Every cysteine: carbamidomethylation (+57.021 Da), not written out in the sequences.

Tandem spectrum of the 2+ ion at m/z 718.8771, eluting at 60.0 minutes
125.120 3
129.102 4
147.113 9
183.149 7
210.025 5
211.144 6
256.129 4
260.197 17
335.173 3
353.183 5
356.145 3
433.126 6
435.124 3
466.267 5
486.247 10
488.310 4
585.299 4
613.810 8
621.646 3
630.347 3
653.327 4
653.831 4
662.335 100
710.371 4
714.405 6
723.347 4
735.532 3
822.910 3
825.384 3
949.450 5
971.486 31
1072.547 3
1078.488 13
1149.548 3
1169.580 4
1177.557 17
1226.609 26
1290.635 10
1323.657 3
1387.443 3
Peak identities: 147.113 y(1) +K; 260.197 y(2) +L; 488.310 y(4) +EV; 714.405 y(6) +PE; 971.486 y(8) +PC; 486.247 y(8)(2+); 1072.547 y(9) +T; 1169.580 y(10) +P; 585.299 y(10)(2+); 1226.609 y(11) +G; 613.810 y(11)(2+); 1323.657 y(12) +P; 662.335 y(12)(2+); 211.144 b(2) +IP; 466.267 b(5) +GPT; 723.347 b(7) +PC; 949.450 b(9) +PE; 1078.488 b(10) +E; 1177.557 b(11) +V; 1290.635 b(12) +L; 129.102 y(1)-H2O; 653.327 y(12)-H2O(2+); 183.149 a(2); 710.371 p-NH3(2+); 256.129 internal GPT; 353.183 internal PGPT; 356.145 internal PEE; 653.831 y(12)-H2O(2+) 13C
Match: IPGPTPCPEEVLK (99%)
Chemical formula: C64H105N15O20S | Theoretical neutral mass: 1435.7381 Da | Intensity explained: 89% | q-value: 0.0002 | Protein match: Soluble hydrogenase, tritium exchange subunit (cbdbA581, A0A916KM20) | Location: 6-18 | Measured neutral mass: 1435.740 Da

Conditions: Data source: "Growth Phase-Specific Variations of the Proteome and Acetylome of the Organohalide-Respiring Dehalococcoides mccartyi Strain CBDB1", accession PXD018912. Taxon: Dehalococcoides mccartyi CBDB1. Recorded for this sample: strain: CBDB1; material: cells; medium: carbonate-buffered synthetic medium with acetate, hydrogen and 1,2,3-trichlorobenzene. The proteins were cleaved with trypsin.